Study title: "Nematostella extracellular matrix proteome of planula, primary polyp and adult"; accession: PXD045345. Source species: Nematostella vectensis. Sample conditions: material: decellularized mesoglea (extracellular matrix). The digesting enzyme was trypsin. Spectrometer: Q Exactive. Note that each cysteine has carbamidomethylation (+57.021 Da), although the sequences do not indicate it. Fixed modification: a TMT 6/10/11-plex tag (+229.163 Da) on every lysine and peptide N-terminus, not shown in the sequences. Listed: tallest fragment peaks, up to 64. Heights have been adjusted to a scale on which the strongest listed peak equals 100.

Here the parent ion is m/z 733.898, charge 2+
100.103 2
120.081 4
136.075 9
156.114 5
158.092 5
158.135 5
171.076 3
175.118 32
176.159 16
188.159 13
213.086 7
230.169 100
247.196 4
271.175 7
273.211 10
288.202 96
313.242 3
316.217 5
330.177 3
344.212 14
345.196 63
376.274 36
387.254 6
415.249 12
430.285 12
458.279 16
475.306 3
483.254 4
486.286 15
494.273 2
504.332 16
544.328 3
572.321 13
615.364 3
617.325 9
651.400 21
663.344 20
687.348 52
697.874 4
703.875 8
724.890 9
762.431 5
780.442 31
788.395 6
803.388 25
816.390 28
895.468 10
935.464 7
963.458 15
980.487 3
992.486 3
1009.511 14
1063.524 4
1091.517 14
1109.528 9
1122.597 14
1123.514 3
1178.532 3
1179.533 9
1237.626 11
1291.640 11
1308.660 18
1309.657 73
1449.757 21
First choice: DINDEFQK
Match probability: 99%
Alternatives: n/a
Mods: only the fixed ones
Theoretical neutral mass: 1465.7819 Da
Cleavages seen: 7 of 7
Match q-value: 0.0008
Source protein: PX domain-containing protein (NEMVEDRAFT_v1g247042, A7SS20)
Location: 222-229
Interpreted peaks: y(1) at 376.274, y(2) at 504.332, y(3) at 651.400, y(4) at 780.442, y(5) at 895.468, y(6) at 1009.511, y(7) at 1122.597, b(1) at 345.196, b(2) at 458.279, b(3) at 572.321, b(4) at 687.348, b(5) at 816.390, b(6) at 963.458, b(7) at 1091.517, y(4)-H2O at 762.431, y(6)-NH3 at 992.486, a(2) at 430.285, a(3) at 544.328, a(5) at 788.395, a(6) at 935.464, a(7) at 1063.524, precursor-H2O++ at 724.890, imm(F) at 120.081, intact tag at 230.169